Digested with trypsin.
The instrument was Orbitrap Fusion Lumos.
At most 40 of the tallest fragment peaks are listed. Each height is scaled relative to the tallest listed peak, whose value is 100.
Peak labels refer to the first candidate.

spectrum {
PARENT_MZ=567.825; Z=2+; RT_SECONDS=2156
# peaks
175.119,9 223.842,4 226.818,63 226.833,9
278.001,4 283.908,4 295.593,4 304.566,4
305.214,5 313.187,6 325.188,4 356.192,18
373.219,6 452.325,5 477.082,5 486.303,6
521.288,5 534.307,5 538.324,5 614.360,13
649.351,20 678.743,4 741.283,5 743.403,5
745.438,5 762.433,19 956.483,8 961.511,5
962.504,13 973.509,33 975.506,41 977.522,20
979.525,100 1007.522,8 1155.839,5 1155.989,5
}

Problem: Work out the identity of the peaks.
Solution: y1 +R 175.119 | y3 +PT 373.219 | y4 +L 486.303 | y5 +Q 614.360 | y6 +E 743.403 | b2 +(tmtpro)-SE 521.288 | b3 +Q 649.351 | b4 +L 762.433 | y3-NH3 356.192 | intact tag 305.214

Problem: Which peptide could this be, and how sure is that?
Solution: (tmtpro)-SEQLPTR
Confidence: very strong